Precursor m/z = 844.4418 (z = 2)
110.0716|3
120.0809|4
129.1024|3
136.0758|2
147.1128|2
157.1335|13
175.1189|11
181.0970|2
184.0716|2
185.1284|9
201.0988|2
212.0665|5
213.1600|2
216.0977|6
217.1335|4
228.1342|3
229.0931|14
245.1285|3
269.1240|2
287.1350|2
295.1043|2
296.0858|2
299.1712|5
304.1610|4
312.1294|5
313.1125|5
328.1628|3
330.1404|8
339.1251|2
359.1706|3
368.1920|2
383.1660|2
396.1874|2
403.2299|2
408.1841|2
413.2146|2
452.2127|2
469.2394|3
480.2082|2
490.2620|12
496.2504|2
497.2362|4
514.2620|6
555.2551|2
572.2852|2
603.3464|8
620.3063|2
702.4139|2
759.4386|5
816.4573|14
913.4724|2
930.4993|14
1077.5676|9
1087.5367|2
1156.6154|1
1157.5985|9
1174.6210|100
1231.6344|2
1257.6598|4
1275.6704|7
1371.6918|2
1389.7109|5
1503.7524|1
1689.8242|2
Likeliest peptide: ALNNTPFNGGVISVER
Conf.: almost certain
Other possibilities: none found
Theoretical neutral mass: 1686.8689 Da
Share of listed intensity explained: 86%
Cleavages seen: 14 of 15
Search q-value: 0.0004
Neutral mass: 1686.869 Da
Order taken from the database: A1-L2
Assigned peaks: y1 175.1189; y2 304.1610; y3 403.2299; y4 490.2620; y5 603.3464; y6 702.4139; y7 759.4386; y8 816.4573; y9 930.4993; y10 1077.5676; y11 1174.6210; y12 1275.6704; y13 1389.7109; y14 1503.7524; b2 185.1284; b3 299.1712; b4 413.2146; b5 514.2620; y2-NH3 287.1350; y9-NH3 913.4724; y11-H2O 1156.6154; y11-NH3 1157.5985; y12-H2O 1257.6598; y13-H2O 1371.6918; b4-NH3 396.1874; b5-H2O 496.2504; b5-NH3 497.2362; a2 157.1335; int NN-CO 201.0988; int VI 213.1600; int NT 216.0977; int PF-CO 217.1335; int LN 228.1342; int NN 229.0931; int PF 245.1285; int NNT-H2O 312.1294; int NGGV 328.1628; int NNT 330.1404; int PFN 359.1706; int PFNGGV 572.2852; immonium F 120.0809

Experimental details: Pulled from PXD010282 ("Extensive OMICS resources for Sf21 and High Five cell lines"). Species listed for the study: Spodoptera frugiperda and Trichoplusia ni. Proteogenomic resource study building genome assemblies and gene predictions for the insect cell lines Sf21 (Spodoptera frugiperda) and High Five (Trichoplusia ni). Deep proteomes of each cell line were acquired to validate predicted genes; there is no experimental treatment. Recorded for this sample: strain: Sf21; material: cells; extract: tryptic peptides, high pH reversed-phase prefractionated; method: MaxQuant Andromeda peak list, HCD FTMS. Digestion protease: trypsin. Processing: isotope clusters collapsed and converted to charge 1; other peaks left as measured.